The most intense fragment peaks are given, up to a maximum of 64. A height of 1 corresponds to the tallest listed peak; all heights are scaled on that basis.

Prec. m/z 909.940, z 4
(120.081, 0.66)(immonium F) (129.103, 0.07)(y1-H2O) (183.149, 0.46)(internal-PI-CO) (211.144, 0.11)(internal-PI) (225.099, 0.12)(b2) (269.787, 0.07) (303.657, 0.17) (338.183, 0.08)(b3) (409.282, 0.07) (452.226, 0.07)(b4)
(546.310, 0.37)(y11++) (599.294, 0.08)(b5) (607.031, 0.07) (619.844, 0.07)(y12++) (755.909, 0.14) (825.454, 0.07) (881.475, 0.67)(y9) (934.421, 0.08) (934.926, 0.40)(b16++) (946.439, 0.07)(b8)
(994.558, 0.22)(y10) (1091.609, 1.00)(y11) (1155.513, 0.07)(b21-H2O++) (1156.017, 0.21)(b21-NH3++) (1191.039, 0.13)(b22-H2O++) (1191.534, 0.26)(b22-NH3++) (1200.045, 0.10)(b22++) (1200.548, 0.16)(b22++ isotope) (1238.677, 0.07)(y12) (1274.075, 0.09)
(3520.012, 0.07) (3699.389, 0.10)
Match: SHLNFSM(+15.99)LESPALHC(+57.02)QPSTSSAFPIGSSGFSLVK (0.90)
Elemental formula: C160H246N42O51S2
Monoisotopic mass: 3635.7389 Da
Bonds covered: 10 of 33
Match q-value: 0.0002
From protein: Nuclear pore complex protein Nup153 (NUP153, P49790)
Stretches of unproven order: S1-H2, S6-L8, E9-Q16, P17-A22, G26-K34

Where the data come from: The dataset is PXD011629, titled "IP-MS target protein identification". Antibody cross-linked to CNBr-activated Sepharose 4B, pull-down from membrane or nuclear extracts; target band excised from Coomassie-stained SDS-PAGE, in-gel digested; LC-MS/MS on Q Exactive or LTQ Orbitrap Velos. Enzyme used for proteolysis: trypsin. The spectra were recorded with HCD fragmentation.